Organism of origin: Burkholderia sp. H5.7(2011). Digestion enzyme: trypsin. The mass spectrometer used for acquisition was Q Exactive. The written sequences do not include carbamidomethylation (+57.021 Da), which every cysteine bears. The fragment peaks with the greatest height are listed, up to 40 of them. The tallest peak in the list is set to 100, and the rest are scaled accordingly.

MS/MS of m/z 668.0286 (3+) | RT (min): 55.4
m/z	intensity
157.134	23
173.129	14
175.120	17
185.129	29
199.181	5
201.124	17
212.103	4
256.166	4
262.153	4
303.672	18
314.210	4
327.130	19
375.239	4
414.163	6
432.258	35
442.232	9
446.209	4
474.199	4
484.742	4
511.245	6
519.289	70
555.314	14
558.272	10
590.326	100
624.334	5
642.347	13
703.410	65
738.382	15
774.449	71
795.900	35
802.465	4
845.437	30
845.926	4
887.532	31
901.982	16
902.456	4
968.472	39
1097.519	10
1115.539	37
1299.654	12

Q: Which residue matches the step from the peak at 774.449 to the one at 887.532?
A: The gap comes to 113.083. The residue that fits is leucine or isoleucine (L/I), residue mass 113.084.

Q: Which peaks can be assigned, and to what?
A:
175.120,y(1)+
262.153,y(2)+
375.239,y(3)+
432.258,y(4)+
519.289,y(5)+
590.326,y(6)+
703.410,y(7)+
774.449,y(8)+
887.532,y(9)+
845.437,y(16)++
185.129,b(2)+
256.166,b(3)+
442.232,b(5)+
555.314,b(6)+
642.347,b(7)+
968.472,b(10)+
1115.539,b(11)+
1299.654,b(13)+
624.334,b(7)-H2O+
1097.519,b(11)-H2O+
157.134,a(2)+
173.129,int LS-CO
201.124,int LS
212.103,int PN
327.130,int PND
414.163,int SPND
474.199,int PNDF

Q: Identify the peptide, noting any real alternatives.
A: LAAGELSPNDFLALASGLSR
Confidence: 0.99
Not ruled out: none found